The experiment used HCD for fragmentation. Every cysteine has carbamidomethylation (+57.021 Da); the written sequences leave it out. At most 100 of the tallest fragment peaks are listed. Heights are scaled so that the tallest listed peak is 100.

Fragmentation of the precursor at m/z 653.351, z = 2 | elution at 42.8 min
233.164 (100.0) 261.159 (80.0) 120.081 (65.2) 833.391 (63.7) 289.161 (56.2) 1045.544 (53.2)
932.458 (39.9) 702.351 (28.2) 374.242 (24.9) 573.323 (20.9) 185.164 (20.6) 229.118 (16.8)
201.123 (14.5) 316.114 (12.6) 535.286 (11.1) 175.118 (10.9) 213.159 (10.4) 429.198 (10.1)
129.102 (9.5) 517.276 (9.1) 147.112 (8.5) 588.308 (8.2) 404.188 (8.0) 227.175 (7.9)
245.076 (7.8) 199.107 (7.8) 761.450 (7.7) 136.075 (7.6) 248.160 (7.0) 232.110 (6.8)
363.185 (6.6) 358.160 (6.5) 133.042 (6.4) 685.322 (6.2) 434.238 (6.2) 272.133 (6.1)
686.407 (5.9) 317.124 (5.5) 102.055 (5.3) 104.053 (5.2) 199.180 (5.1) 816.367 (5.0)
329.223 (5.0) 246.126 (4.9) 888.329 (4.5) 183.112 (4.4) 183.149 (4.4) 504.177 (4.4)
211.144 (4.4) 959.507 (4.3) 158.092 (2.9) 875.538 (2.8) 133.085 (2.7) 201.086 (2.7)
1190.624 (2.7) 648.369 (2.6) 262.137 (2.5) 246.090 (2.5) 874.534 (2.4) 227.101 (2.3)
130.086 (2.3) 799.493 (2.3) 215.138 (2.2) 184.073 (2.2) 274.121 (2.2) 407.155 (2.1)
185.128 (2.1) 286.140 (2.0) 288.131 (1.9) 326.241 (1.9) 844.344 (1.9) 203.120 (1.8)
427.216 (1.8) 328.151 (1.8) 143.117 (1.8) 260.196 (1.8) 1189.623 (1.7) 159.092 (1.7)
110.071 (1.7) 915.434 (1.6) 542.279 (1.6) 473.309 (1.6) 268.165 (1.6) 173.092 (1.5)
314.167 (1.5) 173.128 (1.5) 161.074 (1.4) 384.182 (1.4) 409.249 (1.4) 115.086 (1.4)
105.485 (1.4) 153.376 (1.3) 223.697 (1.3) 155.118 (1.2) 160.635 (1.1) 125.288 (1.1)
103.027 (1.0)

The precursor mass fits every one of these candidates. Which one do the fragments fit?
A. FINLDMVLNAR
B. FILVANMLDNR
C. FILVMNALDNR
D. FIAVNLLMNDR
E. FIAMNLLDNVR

The answer is C.

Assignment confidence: secure, 99%
Peak annotations:
233.16: a2
261.16: b2
120.08: imm. F
833.39: y7
289.16: y2
1045.54: y9
932.46: y8
702.35: y6
374.24: b3
185.16: int(LV-CO)
229.12: int(LD)
201.12: int(LD-CO)
175.12: y1
213.16: int(LV)
517.28: y4
588.31: y5
404.19: y3
227.18: int(IL)
685.32: y6-NH3
272.13: y2-NH3
104.05: imm. M
199.18: int(IL-CO)
816.37: y7-NH3
158.09: y1-NH3
246.09: int(MN)
185.13: int(AL)
326.24: int(ILV)
915.43: y8-NH3
473.31: b4